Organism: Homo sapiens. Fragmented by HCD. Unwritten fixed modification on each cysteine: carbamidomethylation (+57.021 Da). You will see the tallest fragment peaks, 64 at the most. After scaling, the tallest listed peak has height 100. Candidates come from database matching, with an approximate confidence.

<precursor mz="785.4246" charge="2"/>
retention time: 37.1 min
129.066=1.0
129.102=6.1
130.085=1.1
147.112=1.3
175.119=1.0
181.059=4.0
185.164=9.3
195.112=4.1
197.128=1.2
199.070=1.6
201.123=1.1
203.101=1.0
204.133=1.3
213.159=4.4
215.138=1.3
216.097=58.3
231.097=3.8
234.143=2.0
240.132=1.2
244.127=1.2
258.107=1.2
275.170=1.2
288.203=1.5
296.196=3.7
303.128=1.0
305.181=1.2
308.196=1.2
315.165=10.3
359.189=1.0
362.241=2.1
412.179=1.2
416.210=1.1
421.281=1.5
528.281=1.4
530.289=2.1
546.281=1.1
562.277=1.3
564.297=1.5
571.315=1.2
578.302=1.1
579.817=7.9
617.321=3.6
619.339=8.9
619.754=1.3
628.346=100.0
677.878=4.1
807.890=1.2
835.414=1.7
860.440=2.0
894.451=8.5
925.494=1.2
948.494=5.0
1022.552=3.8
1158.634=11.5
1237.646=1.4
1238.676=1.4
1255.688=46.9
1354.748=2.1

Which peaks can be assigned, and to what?
147.112 y1, 234.143 y2, 362.241 y3, 835.414 y7, 948.494 y8, 1158.634 y10, 579.817 y10++, 1255.688 y11, 628.346 y11++, 1354.748 y12, 677.878 y12++, 216.097 b2, 315.165 b3, 129.102 y1-H2O, 130.085 y1-NH3, 619.339 y11-H2O++, 199.070 b2-NH3, 195.112 int. PP, 197.128 int. VP, 203.101 int. ET-CO, 231.097 int. ET, 244.127 int. DK, 258.107 int. QE, 308.196 int. PPI, 421.281 int. PPIL

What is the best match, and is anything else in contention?
SQVPPILQETDKSK (99%)

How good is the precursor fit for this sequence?
m/z calculated: 785.4278. Resulting error: -4.0 ppm.

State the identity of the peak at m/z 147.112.
m/z 147.112: y1, the last residue (K), charge 1+.

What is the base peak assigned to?
m/z: 628.346 | Ion: y11++ | Description: the last 11 residues (PPILQETDKSK), charge 2+